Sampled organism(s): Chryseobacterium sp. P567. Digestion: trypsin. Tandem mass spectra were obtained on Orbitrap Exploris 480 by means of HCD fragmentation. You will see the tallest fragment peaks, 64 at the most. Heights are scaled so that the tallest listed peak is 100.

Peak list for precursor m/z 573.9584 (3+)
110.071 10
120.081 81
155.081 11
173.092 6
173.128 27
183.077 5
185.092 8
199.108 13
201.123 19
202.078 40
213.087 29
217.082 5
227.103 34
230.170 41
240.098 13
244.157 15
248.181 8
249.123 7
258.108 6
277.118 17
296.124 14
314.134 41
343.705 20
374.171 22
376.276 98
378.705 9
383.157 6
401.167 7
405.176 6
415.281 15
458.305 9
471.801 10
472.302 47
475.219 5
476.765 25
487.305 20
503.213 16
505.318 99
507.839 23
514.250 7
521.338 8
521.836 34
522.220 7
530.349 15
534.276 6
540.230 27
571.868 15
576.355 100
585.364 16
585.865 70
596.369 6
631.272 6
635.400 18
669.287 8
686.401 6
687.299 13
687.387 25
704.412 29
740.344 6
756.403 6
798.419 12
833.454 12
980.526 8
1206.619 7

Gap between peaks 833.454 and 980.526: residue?
Difference 147.072, in line with phenylalanine (F) (residue mass 147.068).

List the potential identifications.
ISPDTPEFEQAEK(tmt)
Estimated probability: 99%

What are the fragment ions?
120.081 immonium F
173.128 a2
185.092 SP internal
199.108 TP internal
201.123 b2
213.087 PD internal
217.082 DT internal
227.103 PE internal
230.170 whole tag
240.098 EQ-H2O internal
244.157 y2-H2O²⁺
249.123 EF-CO internal
258.108 EQ internal
277.118 EF internal
296.124 PDT-H2O internal
314.134 PDT internal
343.705 y4-H2O²⁺
374.171 PEF internal
376.276 y1
401.167 SPDT internal
405.176 FEQ internal
475.219 TPEF internal
487.305 y2-H2O
503.213 PEFE internal
505.318 y2
514.250 b5
540.230 PDTPE internal
576.355 y3
631.272 PEFEQ internal
686.401 y4-H2O
687.299 PDTPEF internal
687.387 y4-NH3
704.412 y4
740.344 b7
833.454 y5
980.526 y6
1206.619 y8

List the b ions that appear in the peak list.
b2, b5 and b7.